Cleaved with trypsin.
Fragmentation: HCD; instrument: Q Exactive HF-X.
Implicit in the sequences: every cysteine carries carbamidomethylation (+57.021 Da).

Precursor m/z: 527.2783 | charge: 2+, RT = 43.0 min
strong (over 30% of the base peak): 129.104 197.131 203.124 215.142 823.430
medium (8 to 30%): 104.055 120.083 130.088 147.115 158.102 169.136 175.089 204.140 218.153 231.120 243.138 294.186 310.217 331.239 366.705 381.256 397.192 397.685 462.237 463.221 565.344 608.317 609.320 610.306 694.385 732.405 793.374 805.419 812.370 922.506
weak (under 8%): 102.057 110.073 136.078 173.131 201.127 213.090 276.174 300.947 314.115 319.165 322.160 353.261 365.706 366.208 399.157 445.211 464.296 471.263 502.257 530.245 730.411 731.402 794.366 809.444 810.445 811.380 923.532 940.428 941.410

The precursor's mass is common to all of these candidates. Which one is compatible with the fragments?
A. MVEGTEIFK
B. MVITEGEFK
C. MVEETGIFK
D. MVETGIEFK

Candidate C: MVEETGIFK. Match counts for b and y ions: 6 for A, 5 for B, 8 for C and 6 for D.

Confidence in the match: firm, 99%
What each peak is:
y1	147.115
y2	294.186
y4	464.296
y5	565.344
y6	694.385
y7	823.430
y8	922.506
b2	231.120
y1-H2O	129.104
y1-NH3	130.088
y2-H2O	276.174
y7-H2O	805.419
a2	203.124
imm(E)	102.057
imm(M)	104.055
imm(F)	120.083